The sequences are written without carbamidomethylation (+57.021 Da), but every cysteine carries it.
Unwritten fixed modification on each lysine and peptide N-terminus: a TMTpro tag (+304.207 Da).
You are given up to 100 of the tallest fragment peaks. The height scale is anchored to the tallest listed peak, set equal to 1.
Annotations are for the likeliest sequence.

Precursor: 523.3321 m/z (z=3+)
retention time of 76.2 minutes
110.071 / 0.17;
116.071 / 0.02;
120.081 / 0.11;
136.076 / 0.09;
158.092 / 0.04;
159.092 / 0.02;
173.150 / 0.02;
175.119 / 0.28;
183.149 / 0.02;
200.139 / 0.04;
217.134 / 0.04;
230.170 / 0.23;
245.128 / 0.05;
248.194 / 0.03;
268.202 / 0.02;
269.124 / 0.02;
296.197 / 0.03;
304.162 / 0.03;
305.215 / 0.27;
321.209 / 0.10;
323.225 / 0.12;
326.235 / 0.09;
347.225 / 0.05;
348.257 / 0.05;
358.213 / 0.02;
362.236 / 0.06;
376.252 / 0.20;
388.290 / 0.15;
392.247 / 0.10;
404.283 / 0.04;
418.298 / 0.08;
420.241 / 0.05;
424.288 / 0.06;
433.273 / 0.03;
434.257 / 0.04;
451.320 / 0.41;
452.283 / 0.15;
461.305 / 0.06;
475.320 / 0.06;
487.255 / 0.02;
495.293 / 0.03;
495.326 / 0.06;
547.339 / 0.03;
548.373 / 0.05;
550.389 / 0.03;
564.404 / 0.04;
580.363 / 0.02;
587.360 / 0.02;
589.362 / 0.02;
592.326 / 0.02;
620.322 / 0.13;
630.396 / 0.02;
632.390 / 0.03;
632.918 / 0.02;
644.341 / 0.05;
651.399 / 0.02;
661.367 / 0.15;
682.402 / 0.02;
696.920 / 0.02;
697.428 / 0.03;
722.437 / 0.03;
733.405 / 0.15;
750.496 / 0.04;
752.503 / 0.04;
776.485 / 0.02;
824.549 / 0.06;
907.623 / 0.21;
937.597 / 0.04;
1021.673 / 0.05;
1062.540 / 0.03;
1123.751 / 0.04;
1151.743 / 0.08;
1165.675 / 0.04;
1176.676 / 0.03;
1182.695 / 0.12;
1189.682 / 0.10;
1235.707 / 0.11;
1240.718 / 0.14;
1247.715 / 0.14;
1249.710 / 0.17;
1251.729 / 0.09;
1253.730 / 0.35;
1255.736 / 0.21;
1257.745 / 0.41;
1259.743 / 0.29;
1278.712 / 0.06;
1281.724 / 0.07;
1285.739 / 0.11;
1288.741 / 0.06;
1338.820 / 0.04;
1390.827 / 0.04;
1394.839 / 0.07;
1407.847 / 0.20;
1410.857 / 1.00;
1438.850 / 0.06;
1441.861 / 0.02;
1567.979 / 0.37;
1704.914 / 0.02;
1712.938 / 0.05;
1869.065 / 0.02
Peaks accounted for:
- 175.119: y1 +R
- 304.162: y2 +E
- 661.367: y5 +PFL
- 547.339: y6(2+) +K
- 362.236: b1 +G
- 475.320: b2 +I
- 907.623: b3 +K
- 1151.743: b5 +PF
- 632.918: b6(2+) +L
- 158.092: y1-NH3
- 644.341: y5-NH3
- 1123.751: a5
- 1567.979: p
- 120.081: immonium F
- 305.215: intact tag
Interpretation: GIKPFLER
Reliability: very likely
Bonds covered: 6 of 7 | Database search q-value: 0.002 | Observed mass: 1566.974 Da

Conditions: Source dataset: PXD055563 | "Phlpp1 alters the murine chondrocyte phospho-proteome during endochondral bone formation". Sample source (organism): Mus musculus. The sample: material: chondrocytes; extract: total protein (unenriched); fraction: 07. The peptides come from proteins digested with trypsin. The mass spectrometer was Orbitrap Fusion Lumos.